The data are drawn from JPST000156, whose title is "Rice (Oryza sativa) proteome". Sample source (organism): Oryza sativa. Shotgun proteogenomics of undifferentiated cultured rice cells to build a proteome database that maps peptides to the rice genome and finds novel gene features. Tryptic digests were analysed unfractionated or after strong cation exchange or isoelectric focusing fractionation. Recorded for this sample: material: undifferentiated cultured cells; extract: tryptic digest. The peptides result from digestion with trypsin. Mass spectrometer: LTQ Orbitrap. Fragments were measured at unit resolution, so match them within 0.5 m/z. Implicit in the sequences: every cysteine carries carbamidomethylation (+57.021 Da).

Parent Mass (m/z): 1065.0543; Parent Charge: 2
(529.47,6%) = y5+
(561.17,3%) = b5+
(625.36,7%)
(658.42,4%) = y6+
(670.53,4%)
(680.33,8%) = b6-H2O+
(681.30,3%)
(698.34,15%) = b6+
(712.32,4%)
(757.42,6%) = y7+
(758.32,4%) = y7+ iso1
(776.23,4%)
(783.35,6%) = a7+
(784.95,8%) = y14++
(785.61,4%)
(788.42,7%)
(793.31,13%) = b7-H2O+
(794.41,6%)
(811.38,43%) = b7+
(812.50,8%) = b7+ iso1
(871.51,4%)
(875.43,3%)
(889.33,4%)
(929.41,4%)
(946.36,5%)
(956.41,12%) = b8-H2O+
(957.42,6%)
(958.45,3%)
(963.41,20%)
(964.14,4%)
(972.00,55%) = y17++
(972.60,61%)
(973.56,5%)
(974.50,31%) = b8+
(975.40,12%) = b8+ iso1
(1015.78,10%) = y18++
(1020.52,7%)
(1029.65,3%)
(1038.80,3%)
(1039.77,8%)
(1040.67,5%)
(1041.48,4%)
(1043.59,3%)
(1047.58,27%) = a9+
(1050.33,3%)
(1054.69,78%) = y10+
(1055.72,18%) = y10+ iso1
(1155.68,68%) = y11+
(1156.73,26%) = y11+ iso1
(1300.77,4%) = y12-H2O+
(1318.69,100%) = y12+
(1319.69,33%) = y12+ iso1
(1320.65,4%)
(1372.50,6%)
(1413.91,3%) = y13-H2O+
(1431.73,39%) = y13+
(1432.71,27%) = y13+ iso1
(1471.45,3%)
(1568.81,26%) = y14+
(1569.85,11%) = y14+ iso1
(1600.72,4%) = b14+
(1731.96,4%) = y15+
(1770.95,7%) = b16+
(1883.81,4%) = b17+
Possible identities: {"VSPNYHLYTPAEVEAVIAR": "99%"}
PTMs: none
Monoisotopic mass: 2128.0953 Da
Explained intensity: 78%
Cleavages seen: 13 of 18
Residues the ladder does not order: P3-N4, P10-E12, A15-V16, A18-R19